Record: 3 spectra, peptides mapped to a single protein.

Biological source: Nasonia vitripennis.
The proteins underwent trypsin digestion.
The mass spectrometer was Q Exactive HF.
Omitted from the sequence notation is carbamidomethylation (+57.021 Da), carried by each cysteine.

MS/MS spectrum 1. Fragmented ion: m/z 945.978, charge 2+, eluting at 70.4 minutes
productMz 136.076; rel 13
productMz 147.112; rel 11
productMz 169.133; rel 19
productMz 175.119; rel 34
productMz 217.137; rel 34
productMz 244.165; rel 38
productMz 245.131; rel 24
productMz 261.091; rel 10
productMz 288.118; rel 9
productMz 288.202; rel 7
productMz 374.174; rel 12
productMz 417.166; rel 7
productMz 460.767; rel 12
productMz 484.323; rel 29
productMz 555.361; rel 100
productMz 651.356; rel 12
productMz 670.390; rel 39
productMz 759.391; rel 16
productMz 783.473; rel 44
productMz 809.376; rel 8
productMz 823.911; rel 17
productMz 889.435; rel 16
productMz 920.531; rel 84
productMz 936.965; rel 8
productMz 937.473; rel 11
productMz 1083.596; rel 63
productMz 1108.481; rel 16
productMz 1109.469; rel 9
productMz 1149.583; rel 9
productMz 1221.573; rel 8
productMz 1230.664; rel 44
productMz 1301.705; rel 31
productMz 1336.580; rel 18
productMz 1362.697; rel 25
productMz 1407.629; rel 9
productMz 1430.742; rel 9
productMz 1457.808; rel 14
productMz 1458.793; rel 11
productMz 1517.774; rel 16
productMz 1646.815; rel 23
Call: IMESEAFYHLDAPVIR
ID confidence: high
Could also be: none
Identified fragments: 136.076 [Imm-Y], 175.119 [y1], 217.137 [a2], 245.131 [b2], 261.091 [int(ME)], 288.118 [int(SEA)], 288.202 [y2], 374.174 [b3], 460.767 [y8^2], 484.323 [y4], 555.361 [y5], 651.356 [y11^2], 670.390 [y6], 759.391 [y13^2], 783.473 [y7], 823.911 [y14^2], 889.435 [y15^2], 920.531 [y8], 936.965 [p-H2O^2], 937.473 [p-H2O^2 M+1], 1083.596 [y9], 1108.481 [b9], 1221.573 [b10], 1230.664 [y10], 1301.705 [y11], 1336.580 [b11], 1407.629 [b12], 1430.742 [y12], 1517.774 [y13], 1646.815 [y14]

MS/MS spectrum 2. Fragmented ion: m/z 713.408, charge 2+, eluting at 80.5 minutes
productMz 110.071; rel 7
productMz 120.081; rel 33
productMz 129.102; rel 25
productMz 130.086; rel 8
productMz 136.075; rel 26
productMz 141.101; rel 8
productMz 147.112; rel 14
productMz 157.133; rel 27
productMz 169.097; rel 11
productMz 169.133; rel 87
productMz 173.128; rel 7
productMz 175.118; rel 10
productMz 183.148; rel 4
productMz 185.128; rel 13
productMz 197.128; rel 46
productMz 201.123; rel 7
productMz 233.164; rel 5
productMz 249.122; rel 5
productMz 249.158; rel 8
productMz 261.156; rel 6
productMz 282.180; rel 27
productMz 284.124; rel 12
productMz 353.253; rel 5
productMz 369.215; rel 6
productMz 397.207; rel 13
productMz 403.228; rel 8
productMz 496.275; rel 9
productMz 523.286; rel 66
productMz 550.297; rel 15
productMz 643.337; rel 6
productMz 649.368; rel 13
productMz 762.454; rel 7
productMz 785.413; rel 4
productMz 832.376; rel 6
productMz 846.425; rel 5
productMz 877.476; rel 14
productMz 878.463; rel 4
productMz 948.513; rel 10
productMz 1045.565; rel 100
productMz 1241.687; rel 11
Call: ALPVPADIVFAANK
ID confidence: high
Could also be: none
Identified fragments: 120.081 [Imm-F], 129.102 [y1-H2O], 130.086 [y1-NH3], 141.101 [int(PA-CO)], 147.112 [y1], 157.133 [a2], 169.097 [int(PA)], 169.133 [int(PV-CO)], 185.128 [b2], 197.128 [int(PV)], 261.156 [y2], 282.180 [b3], 284.124 [int(PAD)], 397.207 [int(PADI)], 403.228 [y4], 496.275 [int(PADIV)], 523.286 [y10^2], 550.297 [y5], 649.368 [y6], 762.454 [y7], 877.476 [y8], 948.513 [y9], 1045.565 [y10], 1241.687 [y12]

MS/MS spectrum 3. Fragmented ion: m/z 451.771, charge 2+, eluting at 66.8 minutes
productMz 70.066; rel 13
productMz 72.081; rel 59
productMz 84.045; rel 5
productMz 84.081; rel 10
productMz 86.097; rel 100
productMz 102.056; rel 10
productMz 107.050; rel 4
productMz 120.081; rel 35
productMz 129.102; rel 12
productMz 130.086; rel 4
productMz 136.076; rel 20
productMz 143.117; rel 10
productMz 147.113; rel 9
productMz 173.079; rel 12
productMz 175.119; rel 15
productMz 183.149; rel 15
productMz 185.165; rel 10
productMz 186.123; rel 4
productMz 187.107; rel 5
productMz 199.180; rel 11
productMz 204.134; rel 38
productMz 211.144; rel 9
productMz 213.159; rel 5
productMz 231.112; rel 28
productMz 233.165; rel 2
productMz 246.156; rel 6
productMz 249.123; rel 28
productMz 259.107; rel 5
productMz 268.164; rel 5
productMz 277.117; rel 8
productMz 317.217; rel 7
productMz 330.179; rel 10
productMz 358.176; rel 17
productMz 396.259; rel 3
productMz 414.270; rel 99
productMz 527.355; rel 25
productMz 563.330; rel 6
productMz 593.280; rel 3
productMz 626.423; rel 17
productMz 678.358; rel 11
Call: EFVLPIGK
ID confidence: high
Could also be: none
Identified fragments: 70.066 [Imm-P], 72.081 [Imm-V], 84.045 [Imm-E-H2O], 84.081 [Imm-K-NH3], 86.097 [Imm-L/I], 102.056 [a1], 120.081 [Imm-F], 129.102 [y1-H2O], 130.086 [y1-NH3], 147.113 [y1], 183.149 [int(LP-CO)], 185.165 [int(VL-CO)], 186.123 [y2-H2O], 187.107 [y2-NH3], 204.134 [y2], 211.144 [int(LP)], 213.159 [int(VL)], 249.123 [a2], 259.107 [b2-H2O], 268.164 [int(PIG)], 277.117 [b2], 317.217 [y3], 358.176 [b3-H2O], 396.259 [y4-H2O], 414.270 [y4], 527.355 [y5], 626.423 [y6]

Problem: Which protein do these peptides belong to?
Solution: Pyruvate dehydrogenase E1 component subunit beta (A0A7M7G6J2).

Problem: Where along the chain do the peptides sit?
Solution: EFVLPIGK (212-219), IMESEAFYHLDAPVIR (301-316), ALPVPADIVFAANK (334-347).

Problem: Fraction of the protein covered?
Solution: Of 353 residues, they cover 38 (11%).